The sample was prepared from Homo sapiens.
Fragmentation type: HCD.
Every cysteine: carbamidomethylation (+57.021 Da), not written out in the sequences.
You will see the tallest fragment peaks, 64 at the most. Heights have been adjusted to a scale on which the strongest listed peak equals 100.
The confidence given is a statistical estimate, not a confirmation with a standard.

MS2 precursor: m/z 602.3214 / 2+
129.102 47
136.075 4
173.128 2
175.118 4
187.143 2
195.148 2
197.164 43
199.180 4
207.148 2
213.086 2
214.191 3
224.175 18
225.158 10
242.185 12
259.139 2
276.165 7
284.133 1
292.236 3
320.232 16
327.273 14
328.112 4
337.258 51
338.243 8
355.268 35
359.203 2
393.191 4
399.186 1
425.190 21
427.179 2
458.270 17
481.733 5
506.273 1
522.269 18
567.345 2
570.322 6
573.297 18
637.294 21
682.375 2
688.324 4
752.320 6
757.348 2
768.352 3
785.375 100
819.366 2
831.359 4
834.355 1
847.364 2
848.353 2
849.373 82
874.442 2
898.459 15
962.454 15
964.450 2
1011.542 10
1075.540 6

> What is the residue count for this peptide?
Number of residues: 10.

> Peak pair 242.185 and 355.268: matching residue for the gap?
Difference 113.083, in line with leucine or isoleucine (L/I) (residue mass 113.084).

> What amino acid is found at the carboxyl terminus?
Arginine, i.e. R.

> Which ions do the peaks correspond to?
175.12 y1, 276.17 y2, 522.27 y4, 637.29 y5, 752.32 y6, 849.37 y7, 425.19 y7++, 962.45 y8, 481.73 y8++, 1075.54 y9, 242.19 b2, 355.27 b3, 567.35 b5, 682.38 b6, 259.14 y2-NH3, 359.20 y3-CH4SO, 458.27 y4-CH4SO, 573.30 y5-CH4SO, 688.32 y6-CH4SO, 785.38 y7-CH4SO, 831.36 y7-H2O, 393.19 y7-CH4SO++, 898.46 y8-CH4SO, 1011.54 y9-CH4SO, 224.18 b2-H2O, 225.16 b2-NH3, 337.26 b3-H2O, 338.24 b3-NH3, 214.19 a2, 327.27 a3, 570.32 prec-CH4SO++, 213.09 int. PD, 328.11 int. PDD, 427.18 int. PDDV

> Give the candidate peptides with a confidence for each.
KLIPDDVM[Oxidation]TR
Estimated confidence: firm
Other candidates: n/a